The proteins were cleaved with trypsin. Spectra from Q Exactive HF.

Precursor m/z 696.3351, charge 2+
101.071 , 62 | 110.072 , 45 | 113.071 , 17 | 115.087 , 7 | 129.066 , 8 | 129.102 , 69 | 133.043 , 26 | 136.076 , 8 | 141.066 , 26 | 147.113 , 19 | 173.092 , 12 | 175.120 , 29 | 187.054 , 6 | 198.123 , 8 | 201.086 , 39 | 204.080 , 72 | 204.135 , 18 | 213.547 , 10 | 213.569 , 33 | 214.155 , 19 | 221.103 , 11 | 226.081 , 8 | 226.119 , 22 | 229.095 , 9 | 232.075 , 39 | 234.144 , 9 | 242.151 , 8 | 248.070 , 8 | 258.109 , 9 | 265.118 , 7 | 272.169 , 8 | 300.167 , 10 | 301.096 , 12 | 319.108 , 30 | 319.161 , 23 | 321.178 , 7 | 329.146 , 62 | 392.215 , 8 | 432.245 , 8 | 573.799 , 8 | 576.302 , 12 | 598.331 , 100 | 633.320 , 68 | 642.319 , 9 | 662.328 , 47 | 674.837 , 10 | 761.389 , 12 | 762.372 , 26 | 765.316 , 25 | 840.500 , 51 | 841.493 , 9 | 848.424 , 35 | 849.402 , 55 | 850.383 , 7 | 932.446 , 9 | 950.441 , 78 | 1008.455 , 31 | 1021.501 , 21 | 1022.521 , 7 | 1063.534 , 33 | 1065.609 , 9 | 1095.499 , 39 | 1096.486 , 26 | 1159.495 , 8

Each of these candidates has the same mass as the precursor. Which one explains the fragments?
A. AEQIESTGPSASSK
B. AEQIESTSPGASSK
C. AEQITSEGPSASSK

C, that is, AEQITSEGPSASSK. Matching b and y ions: 10 for A, 9 for B and 12 for C.

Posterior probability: 0.99
Annotated peaks:
y10 950.441
y1-H2O 129.102
y7 633.320
immonium Q 101.071
b3 329.146
y9 849.402
b2 201.086
y11 1063.534
y8 762.372
y1 147.113
a2 173.092
y6 576.302
y10-H2O 932.446
y2 234.144
y4 392.215
y3 321.178